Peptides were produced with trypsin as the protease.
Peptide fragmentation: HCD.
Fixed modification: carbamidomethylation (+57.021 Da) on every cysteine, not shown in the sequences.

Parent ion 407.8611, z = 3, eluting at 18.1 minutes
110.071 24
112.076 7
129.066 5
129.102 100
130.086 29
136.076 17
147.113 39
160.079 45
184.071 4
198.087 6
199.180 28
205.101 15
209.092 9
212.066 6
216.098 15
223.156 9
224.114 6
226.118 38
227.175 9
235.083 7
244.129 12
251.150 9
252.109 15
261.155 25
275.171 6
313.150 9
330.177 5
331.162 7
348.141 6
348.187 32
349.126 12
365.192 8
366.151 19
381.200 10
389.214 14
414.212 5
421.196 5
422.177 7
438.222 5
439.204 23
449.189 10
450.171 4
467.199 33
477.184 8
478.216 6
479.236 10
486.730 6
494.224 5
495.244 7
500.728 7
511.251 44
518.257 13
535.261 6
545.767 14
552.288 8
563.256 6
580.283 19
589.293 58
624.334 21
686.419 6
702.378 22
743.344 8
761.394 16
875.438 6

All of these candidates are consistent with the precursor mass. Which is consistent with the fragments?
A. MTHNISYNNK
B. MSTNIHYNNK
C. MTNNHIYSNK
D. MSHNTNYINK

The answer is C.

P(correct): 0.99
What each peak is: immonium H (110.071); y1-H2O (129.102); y1-NH3 (130.086); immonium Y (136.076); y1 (147.113); a2 (205.101); y2-NH3 (244.129); y2 (261.155); y3-H2O (330.177); y3-NH3 (331.162); y3 (348.187); internal NHI (365.192); internal NNH (366.151); y6^2+ (381.200); internal HIY (414.212); y7^2+ (438.222); internal TNNH (467.199); internal NNHI (479.236); y8-NH3^2+ (486.730); y4-NH3 (494.224); y8^2+ (495.244); y4 (511.251); y9^2+ (545.767); y5 (624.334); y6 (761.394); y7 (875.438)